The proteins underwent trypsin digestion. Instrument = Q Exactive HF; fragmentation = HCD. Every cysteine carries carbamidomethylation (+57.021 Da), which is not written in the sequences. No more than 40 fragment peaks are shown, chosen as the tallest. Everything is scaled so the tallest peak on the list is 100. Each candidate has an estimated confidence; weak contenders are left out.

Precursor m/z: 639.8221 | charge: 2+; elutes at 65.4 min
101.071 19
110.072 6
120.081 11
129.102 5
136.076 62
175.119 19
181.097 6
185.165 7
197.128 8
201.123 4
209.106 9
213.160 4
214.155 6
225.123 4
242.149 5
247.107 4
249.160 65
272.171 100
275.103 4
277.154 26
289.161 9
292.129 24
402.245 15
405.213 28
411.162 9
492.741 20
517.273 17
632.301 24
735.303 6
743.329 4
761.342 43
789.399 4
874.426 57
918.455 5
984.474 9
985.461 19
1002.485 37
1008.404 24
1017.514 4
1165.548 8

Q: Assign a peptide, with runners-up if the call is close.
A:
- IYQLEDDLNR [near certain, 99%]

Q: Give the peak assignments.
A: a2 (249.160), Y immonium (136.076), y7 (874.426), y6 (761.342), y8 (1002.485), b3 (405.213), b2 (277.154), internal YQ (292.129), y5 (632.301), y8-H2O(2+) (492.741), Q immonium (101.071), y1 (175.119), y8-NH3 (985.461), y4 (517.273), y3 (402.245), y2 (289.161), y8-H2O (984.474), y9 (1165.548), internal QL-CO (214.155), internal QL (242.149), y6-H2O (743.329)